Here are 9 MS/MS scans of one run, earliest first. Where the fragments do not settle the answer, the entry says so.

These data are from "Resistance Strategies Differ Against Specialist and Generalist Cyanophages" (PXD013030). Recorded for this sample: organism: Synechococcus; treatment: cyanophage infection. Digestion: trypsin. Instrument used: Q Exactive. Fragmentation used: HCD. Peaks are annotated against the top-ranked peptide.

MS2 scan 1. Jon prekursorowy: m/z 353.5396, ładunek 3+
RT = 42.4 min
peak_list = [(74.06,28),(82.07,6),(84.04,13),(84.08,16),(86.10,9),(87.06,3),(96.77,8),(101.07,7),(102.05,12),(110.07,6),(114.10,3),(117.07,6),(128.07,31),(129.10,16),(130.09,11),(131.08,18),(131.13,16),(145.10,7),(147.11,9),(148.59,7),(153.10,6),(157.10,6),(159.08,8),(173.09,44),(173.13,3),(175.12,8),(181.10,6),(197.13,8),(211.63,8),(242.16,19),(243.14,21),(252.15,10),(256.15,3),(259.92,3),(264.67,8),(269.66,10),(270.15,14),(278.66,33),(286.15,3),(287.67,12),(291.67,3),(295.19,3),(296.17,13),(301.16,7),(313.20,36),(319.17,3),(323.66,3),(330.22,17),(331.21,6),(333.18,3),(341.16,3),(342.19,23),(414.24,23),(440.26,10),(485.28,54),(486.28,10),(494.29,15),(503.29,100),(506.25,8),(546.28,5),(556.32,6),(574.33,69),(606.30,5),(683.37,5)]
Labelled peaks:
imm. Q-NH3: 84.04
imm. L/I: 86.10
imm. Q: 101.07
a2: 131.08
b2: 159.08
y1: 175.12
b5++: 243.14
y4++: 252.15
b6-H2O++: 269.66
b6++: 278.66
y5++: 287.67
internal-VRAS: 414.24
b5: 485.28
y4: 503.29
b6: 556.32
y5: 574.33
Interpretation: SAAVRASLQR
Chance of being right: 0.45
Also possible: SAARVASLQR, 0.15
The peaks leave doubt about the order of one residue pair.
Measured neutral mass: 1057.597 Da

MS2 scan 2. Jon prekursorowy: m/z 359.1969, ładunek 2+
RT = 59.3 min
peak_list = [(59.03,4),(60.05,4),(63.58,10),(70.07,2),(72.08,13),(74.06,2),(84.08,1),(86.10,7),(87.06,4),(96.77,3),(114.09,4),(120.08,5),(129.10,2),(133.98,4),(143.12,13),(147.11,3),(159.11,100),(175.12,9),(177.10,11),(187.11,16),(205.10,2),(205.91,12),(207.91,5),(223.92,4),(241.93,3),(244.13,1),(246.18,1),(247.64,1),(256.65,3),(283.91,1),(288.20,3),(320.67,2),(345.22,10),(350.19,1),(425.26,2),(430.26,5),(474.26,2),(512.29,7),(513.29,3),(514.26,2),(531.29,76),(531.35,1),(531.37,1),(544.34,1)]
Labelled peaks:
a1: 60.05
imm. V: 72.08
imm. L/I: 86.10
a2: 159.11
y1: 175.12
b2: 187.11
b3: 244.13
y2: 288.20
y3: 345.22
precursor-H2O++: 350.19
y4: 474.26
y5-NH3: 514.26
y5: 531.29
Interpretation: SVGEGIR
Chance of being right: 0.99
Also possible: none
Formula: C29H52N10O11
Measured neutral mass: 716.379 Da
Residues the ladder does not order: S1-V2

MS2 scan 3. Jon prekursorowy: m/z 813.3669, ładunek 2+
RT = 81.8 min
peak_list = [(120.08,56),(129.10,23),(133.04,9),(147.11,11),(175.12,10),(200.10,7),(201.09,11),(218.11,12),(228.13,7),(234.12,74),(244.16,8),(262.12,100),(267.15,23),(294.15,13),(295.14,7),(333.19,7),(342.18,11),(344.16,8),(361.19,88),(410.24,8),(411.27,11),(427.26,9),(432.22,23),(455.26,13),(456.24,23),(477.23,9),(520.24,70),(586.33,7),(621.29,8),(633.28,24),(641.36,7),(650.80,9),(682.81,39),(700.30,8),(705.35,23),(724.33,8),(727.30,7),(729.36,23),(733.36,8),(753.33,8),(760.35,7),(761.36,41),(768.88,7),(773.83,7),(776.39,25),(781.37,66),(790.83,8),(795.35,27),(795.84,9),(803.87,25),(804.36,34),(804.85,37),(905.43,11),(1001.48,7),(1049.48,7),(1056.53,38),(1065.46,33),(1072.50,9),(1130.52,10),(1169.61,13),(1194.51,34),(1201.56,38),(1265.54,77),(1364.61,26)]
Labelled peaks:
imm. F: 120.08
y1-H2O: 129.10
imm. C(cam): 133.04
y1: 147.11
internal-AE: 201.09
a2: 234.12
b2: 262.12
y2: 294.15
a3: 333.19
b3-NH3: 344.16
b3: 361.19
b4: 432.22
y4-CH4SO: 456.24
y4: 520.24
y11++: 633.28
y6-CH4SO: 641.36
y12++: 682.81
y6: 705.35
y7: 776.39
precursor-CH4SO++: 781.37
precursor-H2O++: 804.36
precursor-NH3++: 804.85
y8: 905.43
y9: 1065.46
y10: 1194.51
y11: 1265.54
y12: 1364.61
Interpretation: NFVAEC[+57.0215]EAGKPEM[+15.9949]K
Chance of being right: 0.99
Also possible: none
Formula: C68H108N18O24S2
Measured neutral mass: 1624.719 Da
Residues the ladder does not order: N1-F2, G9-K10, P11-E12

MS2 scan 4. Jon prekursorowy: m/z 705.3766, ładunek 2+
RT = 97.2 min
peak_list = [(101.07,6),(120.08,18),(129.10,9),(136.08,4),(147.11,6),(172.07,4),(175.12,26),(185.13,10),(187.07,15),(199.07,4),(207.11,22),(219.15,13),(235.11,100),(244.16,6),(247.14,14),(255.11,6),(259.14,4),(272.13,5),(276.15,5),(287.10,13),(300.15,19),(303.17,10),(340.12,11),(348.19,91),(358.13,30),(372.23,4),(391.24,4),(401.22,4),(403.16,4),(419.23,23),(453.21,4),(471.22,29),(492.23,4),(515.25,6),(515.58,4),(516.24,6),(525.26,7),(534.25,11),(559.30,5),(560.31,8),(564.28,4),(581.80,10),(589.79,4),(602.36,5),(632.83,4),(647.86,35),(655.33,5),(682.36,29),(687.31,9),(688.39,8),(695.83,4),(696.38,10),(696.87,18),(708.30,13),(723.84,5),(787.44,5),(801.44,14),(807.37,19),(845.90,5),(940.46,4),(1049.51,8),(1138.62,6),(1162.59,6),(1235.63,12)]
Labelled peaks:
y1: 175.12
b2-NH3: 255.11
b2: 272.13
y11++: 647.86
y6: 688.39
precursor-H2O++: 696.38
precursor-NH3++: 696.87
y10: 1138.62
b11: 1235.63
Interpretation: DRHELATVVVDR
Chance of being right: 0.90
Also possible: none
Formula: C59H100N20O20
Measured neutral mass: 1408.739 Da
Residues the ladder does not order: H3-A6, T7-D11

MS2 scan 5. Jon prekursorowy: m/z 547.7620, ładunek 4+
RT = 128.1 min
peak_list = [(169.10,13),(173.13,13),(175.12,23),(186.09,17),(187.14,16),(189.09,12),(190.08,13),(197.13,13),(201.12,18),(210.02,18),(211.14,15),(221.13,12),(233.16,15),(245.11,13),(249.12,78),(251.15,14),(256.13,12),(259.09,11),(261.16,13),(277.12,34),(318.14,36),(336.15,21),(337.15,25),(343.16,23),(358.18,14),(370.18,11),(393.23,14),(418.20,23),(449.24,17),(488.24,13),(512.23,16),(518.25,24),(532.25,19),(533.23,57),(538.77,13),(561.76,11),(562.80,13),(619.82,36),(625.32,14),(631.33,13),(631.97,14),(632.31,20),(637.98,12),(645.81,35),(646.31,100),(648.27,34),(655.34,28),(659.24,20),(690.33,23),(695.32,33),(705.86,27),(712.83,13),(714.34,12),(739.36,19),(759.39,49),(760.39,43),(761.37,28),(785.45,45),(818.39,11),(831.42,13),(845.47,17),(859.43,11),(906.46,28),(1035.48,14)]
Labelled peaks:
a2: 249.12
internal-PAS: 256.13
b2: 277.12
y9++: 518.25
y4: 532.25
y10++: 561.76
y17+++: 637.98
y12++: 645.81
y5: 695.32
y13++: 714.34
b6: 761.37
y9: 1035.48
Interpretation: FEEEILHPASPGSVYHM[+15.9949]TK
Chance of being right: 0.90
Also possible: none
Formula: C98H146N24O31S
Measured neutral mass: 2187.019 Da
Residues the ladder does not order: F1-E2, E3-L6, P8-A9, P11-V14, H16-K19

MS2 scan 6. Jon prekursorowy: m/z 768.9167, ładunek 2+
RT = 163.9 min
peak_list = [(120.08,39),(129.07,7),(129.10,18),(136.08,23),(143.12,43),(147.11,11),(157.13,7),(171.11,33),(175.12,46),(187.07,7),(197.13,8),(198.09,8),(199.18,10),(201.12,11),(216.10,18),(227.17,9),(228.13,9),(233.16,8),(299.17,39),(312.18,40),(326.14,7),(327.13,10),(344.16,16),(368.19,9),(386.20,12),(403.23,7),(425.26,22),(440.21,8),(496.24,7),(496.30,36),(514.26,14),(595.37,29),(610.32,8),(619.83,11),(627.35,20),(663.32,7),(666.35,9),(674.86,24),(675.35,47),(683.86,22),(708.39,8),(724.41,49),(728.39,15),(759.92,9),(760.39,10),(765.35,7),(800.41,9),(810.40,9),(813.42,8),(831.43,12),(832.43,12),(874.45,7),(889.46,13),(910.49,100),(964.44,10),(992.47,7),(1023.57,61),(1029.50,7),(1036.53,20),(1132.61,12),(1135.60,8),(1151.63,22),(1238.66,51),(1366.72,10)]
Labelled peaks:
a2: 143.12
b2: 171.11
y1: 175.12
internal-QS-H2O: 198.09
internal-QS: 216.10
internal-VQ: 228.13
b3: 299.17
y2: 312.18
internal-QSQ-H2O: 326.14
internal-QSQ: 344.16
b4-H2O: 368.19
b4: 386.20
y3: 425.26
y4: 496.30
b5: 514.26
y5: 595.37
b6-NH3: 610.32
y10++: 619.83
b6: 627.35
y11-H2O++: 674.86
y11-NH3++: 675.35
y11++: 683.86
y6: 724.41
precursor-H2O++: 759.92
precursor-NH3++: 760.39
b7: 813.42
y7: 910.49
y8: 1023.57
y9: 1151.63
y10: 1238.66
y11: 1366.72
Interpretation: AVQSQLWEVAIHR
Chance of being right: 0.99
Also possible: none
Formula: C69H109N21O19
Measured neutral mass: 1535.819 Da
Residues the ladder does not order: A1-V2

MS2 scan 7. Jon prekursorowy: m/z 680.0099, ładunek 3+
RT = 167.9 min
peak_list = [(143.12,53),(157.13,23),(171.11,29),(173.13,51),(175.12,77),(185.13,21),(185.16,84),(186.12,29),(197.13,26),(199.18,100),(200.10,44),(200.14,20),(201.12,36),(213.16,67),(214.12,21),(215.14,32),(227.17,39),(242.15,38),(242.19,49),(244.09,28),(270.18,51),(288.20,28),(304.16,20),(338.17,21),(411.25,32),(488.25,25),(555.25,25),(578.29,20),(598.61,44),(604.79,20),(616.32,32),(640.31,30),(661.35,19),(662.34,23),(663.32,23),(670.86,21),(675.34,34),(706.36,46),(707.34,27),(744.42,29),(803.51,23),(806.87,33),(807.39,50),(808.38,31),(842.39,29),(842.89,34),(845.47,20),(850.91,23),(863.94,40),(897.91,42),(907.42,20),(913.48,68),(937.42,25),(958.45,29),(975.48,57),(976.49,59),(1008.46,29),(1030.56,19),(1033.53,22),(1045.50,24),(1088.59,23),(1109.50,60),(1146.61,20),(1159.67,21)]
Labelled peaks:
y1: 175.12
a2: 199.18
b2: 227.17
y9++: 555.25
y10++: 604.79
y11++: 640.31
y14++: 806.87
y6: 808.38
y15++: 842.39
y15++ isotope: 842.89
y16-NH3++: 897.91
y7: 937.42
y8: 1008.46
b10: 1030.56
y9: 1109.50
Interpretation: LIQAGFEAVTAETHFM[+15.9949]TR
Chance of being right: 0.90
Also possible: none
Formula: C90H140N24O28S
Measured neutral mass: 2037.008 Da
Residues the ladder does not order: G5-E7, T13-T17

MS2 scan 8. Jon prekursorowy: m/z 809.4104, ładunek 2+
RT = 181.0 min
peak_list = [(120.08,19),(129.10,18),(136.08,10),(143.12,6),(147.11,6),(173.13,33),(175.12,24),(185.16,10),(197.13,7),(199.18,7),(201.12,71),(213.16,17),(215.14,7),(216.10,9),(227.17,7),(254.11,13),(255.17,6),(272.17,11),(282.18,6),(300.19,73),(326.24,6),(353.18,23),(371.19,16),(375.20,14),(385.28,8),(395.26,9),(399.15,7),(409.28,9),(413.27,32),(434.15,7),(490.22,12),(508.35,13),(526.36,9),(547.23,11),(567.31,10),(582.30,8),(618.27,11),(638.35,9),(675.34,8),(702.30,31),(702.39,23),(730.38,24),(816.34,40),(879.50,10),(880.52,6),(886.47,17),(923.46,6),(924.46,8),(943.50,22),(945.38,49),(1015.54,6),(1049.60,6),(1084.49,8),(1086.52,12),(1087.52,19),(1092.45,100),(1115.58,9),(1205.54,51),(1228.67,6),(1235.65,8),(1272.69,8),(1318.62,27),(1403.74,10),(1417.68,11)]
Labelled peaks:
imm. F: 120.08
a2: 173.13
y1: 175.12
internal-VL-CO: 185.16
internal-LL-CO: 199.18
b2: 201.12
internal-VL: 213.16
internal-LL: 227.17
b3-H2O: 282.18
b3: 300.19
internal-VLL: 326.24
y3: 375.20
a4: 385.28
b4-H2O: 395.26
internal-PDDA: 399.15
b4: 413.27
y4: 490.22
b5-H2O: 508.35
b5: 526.36
y6: 702.30
y7: 816.34
y8: 945.38
y9: 1092.45
y10: 1205.54
y11: 1318.62
y12: 1417.68
Interpretation: TVVLLFENPDDAER
Chance of being right: 0.99
Also possible: none
Formula: C71H112N18O25
Measured neutral mass: 1616.806 Da
Residues the ladder does not order: T1-V2, P9-D10, A12-E13

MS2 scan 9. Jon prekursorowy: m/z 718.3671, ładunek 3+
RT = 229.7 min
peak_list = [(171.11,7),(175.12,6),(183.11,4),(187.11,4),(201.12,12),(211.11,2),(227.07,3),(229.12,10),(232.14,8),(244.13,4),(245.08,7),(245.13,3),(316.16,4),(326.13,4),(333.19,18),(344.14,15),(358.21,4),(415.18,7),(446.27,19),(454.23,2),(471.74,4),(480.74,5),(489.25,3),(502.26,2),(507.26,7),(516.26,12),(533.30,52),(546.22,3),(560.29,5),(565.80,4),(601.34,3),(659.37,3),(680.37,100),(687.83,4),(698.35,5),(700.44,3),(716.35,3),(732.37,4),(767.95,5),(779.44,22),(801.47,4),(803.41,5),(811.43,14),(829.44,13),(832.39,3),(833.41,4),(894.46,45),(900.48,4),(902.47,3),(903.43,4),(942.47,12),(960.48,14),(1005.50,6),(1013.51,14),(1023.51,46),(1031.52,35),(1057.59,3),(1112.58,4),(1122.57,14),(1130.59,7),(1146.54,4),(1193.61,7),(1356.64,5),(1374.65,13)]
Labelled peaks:
internal-AV: 171.11
y1: 175.12
a2: 201.12
b2-H2O: 211.11
internal-ED-H2O: 227.07
b2: 229.12
y2: 232.14
internal-DK: 244.13
internal-ED: 245.08
internal-PF: 245.13
y3-NH3: 316.16
b3-H2O: 326.13
y3: 333.19
b3: 344.14
internal-PFL: 358.21
internal-AVED: 415.18
y4: 446.27
b4-H2O: 454.23
b8-H2O++: 471.74
b8++: 480.74
internal-PFLM: 489.25
b9-H2O++: 507.26
b9++: 516.26
y5: 533.30
internal-PFLMA: 560.29
b10++: 565.80
y6: 680.37
b12++: 687.83
b6-H2O: 698.35
b6: 716.35
y7: 779.44
b7-H2O: 811.43
b7: 829.44
y8: 894.46
b8-H2O: 942.47
b8: 960.48
y9-H2O: 1005.50
b9-H2O: 1013.51
y9: 1023.51
b9: 1031.52
b10-H2O: 1112.58
y10: 1122.57
b10: 1130.59
y11: 1193.61
b12-H2O: 1356.64
b12: 1374.65
Interpretation: EVDKPFLMAVEDVFSITGR
Chance of being right: 0.99
Also possible: none
Formula: C97H153N23O30S
Measured neutral mass: 2152.079 Da
Residues the ladder does not order: E1-V2, K4-F6